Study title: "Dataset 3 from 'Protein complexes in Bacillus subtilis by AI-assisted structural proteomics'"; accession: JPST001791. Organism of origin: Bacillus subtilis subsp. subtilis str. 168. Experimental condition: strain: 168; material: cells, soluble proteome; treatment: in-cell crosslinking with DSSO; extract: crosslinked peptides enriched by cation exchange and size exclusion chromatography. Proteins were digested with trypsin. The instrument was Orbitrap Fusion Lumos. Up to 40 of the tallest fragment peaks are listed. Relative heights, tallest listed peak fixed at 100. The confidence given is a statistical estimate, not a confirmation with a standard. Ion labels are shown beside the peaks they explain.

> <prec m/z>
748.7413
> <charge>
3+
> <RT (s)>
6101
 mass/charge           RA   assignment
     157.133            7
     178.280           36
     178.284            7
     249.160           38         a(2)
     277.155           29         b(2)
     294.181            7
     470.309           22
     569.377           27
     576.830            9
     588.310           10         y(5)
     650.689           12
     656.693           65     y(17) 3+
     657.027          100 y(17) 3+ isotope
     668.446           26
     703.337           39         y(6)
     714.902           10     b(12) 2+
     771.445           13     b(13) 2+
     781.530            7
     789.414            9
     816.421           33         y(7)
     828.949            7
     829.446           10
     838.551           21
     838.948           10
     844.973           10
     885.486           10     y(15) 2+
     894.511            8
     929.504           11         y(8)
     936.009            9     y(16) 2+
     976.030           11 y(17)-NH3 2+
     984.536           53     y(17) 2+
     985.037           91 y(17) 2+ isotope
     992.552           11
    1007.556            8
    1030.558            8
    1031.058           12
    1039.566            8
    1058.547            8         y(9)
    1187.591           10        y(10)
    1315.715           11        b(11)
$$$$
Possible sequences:
1. YLPTLLDKIEEIIDENGLR - 0.99
Modifications: none; Theoretical neutral mass: 2243.2049 Da; Mass error: -1.3 ppm; Matched intensity: 66%; Cleavages seen: 9 of 18; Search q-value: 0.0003; Order taken from the database: Y1-L2, L5-I9, E15-R19